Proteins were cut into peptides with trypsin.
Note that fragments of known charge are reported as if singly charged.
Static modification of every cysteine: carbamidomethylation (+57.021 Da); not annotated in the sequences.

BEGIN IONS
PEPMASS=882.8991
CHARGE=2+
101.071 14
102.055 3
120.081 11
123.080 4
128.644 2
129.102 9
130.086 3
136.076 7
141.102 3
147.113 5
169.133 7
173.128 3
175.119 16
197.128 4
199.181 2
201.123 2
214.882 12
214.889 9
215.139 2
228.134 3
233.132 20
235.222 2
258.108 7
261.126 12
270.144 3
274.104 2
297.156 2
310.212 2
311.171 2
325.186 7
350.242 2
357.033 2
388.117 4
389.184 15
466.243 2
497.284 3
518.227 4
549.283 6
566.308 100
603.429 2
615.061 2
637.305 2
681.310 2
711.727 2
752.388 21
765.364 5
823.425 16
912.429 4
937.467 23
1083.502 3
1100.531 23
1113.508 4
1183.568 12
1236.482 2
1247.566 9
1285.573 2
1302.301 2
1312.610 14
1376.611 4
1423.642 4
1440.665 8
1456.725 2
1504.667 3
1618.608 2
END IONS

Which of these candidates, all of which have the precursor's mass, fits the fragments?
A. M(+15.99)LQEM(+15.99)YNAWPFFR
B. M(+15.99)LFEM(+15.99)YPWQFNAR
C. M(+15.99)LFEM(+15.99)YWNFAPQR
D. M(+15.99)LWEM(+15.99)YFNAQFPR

(A)
Totals of matched b and y ions: 12 for A, 3 for B, 3 for C and 3 for D.

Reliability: 99%
Peak annotations: 566.308 y4+ | 937.467 y7+ | 1100.531 y8+ | 752.388 y5+ | 233.132 a2+ | 823.425 y6+ | 175.119 y1+ | 389.184 b3+ | 101.071 Imm-Q | 1312.610 y10-CH4SO+ | 1183.568 y9-CH4SO+ | 261.126 b2+ | 120.081 Imm-F | 1247.566 y9+ | 1440.665 y11-CH4SO+ | 325.186 b3-CH4SO+ | 258.108 int. QE | 136.076 Imm-Y | 549.283 y4-NH3+ | 1376.611 y10+ | 518.227 b4+ | 197.128 b2-CH4SO+ | 102.055 Imm-E | 1083.502 y8-NH3+ | 1504.667 y11+